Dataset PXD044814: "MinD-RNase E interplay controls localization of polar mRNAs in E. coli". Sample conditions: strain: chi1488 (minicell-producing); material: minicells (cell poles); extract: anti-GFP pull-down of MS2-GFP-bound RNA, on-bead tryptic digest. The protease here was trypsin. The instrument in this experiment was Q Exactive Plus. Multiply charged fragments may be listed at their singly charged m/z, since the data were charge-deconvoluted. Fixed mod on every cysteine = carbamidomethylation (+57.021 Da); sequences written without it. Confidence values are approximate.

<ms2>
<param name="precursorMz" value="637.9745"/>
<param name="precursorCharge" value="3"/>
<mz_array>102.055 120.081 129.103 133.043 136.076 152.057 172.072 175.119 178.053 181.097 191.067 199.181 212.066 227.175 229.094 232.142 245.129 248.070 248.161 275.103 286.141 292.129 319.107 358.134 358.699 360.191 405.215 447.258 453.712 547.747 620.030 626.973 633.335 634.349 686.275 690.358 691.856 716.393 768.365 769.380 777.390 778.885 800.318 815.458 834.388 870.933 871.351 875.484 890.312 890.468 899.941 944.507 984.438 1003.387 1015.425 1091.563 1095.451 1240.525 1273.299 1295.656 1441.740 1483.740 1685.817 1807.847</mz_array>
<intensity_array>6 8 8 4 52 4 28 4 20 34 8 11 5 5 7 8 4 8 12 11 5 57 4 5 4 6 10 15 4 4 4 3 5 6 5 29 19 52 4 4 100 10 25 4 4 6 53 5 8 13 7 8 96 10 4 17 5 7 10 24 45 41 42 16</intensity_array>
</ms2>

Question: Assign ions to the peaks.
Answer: 292.129 -> internal SGF | 716.393 -> y6 | 1483.740 -> y13 | 172.072 -> b2 | 1295.656 -> y11 | 691.856 -> y12²⁺ | 1091.563 -> y9 | 248.161 -> y2 | 120.081 -> immonium F | 129.103 -> y1-H2O | 944.507 -> y8 | 229.094 -> b3 | 870.933 -> y16²⁺ | 102.055 -> immonium E | 358.134 -> b4 | 212.066 -> b3-NH3 | 768.365 -> b15²⁺ | 358.699 -> y6²⁺ | 815.458 -> y7 | 769.380 -> y14-NH3²⁺

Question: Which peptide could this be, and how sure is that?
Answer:
  NGGEATSGFFEVPKNETK (99%)

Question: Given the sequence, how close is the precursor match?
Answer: Compared with the calculated m/z (637.9743), the error amounts to +0.3 ppm.

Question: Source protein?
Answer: Signal peptidase I (lepB, P00803), residues 201 to 218.

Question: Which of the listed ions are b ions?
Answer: b2, b3, b4 and b15.

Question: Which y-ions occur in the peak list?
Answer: y2, y6, y7, y8, y9, y11, y12, y13 and y16.